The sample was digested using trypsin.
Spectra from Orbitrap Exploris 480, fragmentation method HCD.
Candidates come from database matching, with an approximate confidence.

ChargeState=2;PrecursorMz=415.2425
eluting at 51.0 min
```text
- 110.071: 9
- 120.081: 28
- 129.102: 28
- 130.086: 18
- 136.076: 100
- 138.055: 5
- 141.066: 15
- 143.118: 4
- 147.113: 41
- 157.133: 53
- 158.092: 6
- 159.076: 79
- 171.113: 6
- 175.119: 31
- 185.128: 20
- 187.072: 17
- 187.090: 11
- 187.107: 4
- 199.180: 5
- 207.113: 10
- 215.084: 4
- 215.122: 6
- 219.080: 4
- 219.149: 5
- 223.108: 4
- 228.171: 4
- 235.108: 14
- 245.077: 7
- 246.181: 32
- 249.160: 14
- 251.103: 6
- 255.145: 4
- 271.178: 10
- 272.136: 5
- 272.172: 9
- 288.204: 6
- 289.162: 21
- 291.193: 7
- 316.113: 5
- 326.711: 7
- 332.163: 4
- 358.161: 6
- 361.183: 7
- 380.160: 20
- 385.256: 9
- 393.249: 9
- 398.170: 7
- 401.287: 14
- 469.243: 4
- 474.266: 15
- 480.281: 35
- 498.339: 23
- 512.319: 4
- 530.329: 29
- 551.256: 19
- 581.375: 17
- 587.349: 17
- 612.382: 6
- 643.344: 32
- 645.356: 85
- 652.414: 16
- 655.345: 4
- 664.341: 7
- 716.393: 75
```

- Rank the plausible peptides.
  LADEILR, confident, 99%

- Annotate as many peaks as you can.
  * 175.12 = y(1)
* 288.20 = y(2)
* 401.29 = y(3)
* 530.33 = y(4)
* 645.36 = y(5)
* 716.39 = y(6)
* 185.13 = b(2)
* 158.09 = y(1)-NH3
* 271.18 = y(2)-NH3
* 512.32 = y(4)-H2O
* 157.13 = a(2)
* 316.11 = internal ADE
* 358.16 = internal DEI